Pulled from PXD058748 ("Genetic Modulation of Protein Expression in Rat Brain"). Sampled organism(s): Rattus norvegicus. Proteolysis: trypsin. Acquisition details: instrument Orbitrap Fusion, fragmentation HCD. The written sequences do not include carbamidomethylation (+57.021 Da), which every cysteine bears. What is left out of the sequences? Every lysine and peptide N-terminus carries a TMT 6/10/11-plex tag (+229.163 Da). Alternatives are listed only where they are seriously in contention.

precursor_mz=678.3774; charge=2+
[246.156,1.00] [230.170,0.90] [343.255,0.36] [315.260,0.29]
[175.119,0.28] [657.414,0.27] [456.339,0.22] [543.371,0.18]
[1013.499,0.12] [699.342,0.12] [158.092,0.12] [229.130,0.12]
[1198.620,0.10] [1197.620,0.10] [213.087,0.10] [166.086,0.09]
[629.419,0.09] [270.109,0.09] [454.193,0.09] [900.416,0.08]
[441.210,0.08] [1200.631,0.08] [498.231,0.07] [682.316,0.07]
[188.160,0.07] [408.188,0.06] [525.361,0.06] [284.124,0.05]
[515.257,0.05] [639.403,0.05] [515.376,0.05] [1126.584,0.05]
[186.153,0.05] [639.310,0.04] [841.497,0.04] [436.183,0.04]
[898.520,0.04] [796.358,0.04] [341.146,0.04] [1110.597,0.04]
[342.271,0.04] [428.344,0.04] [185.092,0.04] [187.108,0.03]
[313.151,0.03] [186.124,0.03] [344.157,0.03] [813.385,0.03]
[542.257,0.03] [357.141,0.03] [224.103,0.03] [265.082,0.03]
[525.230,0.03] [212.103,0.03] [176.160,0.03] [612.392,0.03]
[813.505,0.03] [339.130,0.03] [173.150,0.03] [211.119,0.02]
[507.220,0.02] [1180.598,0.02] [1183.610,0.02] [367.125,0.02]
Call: ILSNPSGPDAR
Estimated confidence: firm, 99%
Alternatives: none
Theoretical neutral mass: 1354.7408 Da
Matched intensity: 83%
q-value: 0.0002
Precursor neutral mass: 1354.740 Da
Order not fixed by the main ion series: P5-S6, P8-D9
Annotated peaks: y(1)-NH3 158.092, y(1) 175.119, internal PS 185.092, internal NP 212.103, internal PD 213.087, y(2)-NH3 229.130, tag ion 230.170, y(2) 246.156, internal GPD 270.109, internal PDA 284.124, a(1) 315.260, internal GPDA 341.146, b(1) 343.255, y(3)-NH3 344.157, internal SGPD 357.141, a(2) 428.344, y(4)-NH3 441.210, internal PSGPD 454.193, b(2) 456.339, y(5)-NH3 498.231, y(5) 515.257, a(3) 515.376, internal PSGPDA 525.230, b(3)-H2O 525.361, b(3) 543.371, a(4) 629.419, b(4)-H2O 639.403, b(4) 657.414, y(7)-NH3 682.316, y(7) 699.342, y(8)-NH3 796.358, y(8) 813.385, a(6) 813.505, b(6) 841.497, b(7) 898.520, y(9) 900.416, y(10) 1013.499, b(9) 1110.597